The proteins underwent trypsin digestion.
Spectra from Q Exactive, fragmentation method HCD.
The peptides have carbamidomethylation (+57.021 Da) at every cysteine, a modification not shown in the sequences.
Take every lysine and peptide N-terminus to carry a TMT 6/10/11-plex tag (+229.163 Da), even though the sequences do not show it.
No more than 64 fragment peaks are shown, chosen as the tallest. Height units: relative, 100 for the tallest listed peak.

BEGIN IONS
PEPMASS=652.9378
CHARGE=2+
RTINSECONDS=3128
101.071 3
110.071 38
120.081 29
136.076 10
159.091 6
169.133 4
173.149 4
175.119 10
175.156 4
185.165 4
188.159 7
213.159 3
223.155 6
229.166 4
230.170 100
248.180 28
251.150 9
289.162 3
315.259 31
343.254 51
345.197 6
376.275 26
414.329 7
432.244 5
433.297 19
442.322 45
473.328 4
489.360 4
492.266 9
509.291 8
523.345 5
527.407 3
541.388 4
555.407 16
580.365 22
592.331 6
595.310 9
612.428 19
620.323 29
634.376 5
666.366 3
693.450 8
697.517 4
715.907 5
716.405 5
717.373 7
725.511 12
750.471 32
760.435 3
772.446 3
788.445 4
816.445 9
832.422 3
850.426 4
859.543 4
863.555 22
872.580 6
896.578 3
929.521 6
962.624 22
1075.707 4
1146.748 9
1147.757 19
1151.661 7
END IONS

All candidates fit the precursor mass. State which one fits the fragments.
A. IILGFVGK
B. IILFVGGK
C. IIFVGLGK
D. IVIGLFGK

Answer: D

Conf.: 0.99
Fragment matches: 120.081 -> imm F | 185.165 -> VI-CO internal | 213.159 -> VI internal | 230.170 -> intact tag | 315.259 -> a1 | 343.254 -> b1 | 376.275 -> y1 | 414.329 -> a2 | 433.297 -> y2 | 442.322 -> b2 | 527.407 -> a3 | 555.407 -> b3 | 580.365 -> y3 | 612.428 -> b4 | 693.450 -> y4 | 697.517 -> a5 | 725.511 -> b5 | 750.471 -> y5 | 863.555 -> y6 | 872.580 -> b6 | 962.624 -> y7